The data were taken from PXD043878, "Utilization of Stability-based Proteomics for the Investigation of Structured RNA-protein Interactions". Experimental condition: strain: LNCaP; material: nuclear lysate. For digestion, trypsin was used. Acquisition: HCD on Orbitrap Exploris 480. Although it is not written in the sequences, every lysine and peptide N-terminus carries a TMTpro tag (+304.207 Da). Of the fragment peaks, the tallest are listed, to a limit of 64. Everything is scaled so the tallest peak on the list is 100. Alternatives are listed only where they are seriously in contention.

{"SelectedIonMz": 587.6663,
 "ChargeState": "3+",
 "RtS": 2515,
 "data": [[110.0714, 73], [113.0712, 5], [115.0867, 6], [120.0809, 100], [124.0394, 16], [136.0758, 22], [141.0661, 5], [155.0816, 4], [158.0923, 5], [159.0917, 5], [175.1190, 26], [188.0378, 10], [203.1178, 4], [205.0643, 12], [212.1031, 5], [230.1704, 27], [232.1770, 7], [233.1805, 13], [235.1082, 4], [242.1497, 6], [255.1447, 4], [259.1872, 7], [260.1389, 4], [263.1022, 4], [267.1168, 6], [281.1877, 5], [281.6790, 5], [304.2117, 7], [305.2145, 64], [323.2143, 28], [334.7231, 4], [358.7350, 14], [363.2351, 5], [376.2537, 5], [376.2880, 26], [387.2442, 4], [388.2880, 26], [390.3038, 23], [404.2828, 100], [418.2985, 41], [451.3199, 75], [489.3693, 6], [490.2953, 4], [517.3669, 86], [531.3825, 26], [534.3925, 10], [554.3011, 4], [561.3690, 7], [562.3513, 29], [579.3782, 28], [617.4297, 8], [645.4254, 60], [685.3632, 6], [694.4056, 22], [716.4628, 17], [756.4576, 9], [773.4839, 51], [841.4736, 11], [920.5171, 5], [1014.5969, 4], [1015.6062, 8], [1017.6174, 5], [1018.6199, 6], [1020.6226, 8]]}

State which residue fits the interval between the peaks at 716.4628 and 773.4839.
The residue mass of glycine (G) is 57.0215, which matches the gap of 57.0211.

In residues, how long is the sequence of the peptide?
10 residues long.

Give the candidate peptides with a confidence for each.
VIQAGM[Oxidation]FDQK - 99%

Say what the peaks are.
120.0809 Imm-F, 404.2828 b1, 517.3669 b2, 451.3199 y1, 305.2145 whole tag, 645.4254 b3, 773.4839 b5, 562.3513 y2-NH3, 579.3782 y2, 376.2880 a1, 694.4056 y3, 716.4628 b4, 205.0643 internal GM[Oxidation], 841.4736 y4, 756.4576 b5-NH3, 617.4297 a3, 561.3690 y2-H2O, 489.3693 a2, 242.1497 internal IQ, 920.5171 b6, 281.6790 y2-NH3++, 235.1082 internal FD-CO, 263.1022 internal FD

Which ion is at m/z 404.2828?
The ion b1 accounts for m/z 404.2828: the first residue (V), charge 1+.

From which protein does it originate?
SWI/SNF-related matrix-associated actin-dependent regulator of chromatin subfamily A member 2 (SMARCA2, P51531), residues 1198 to 1207 (other genes whose proteins hold it: 1).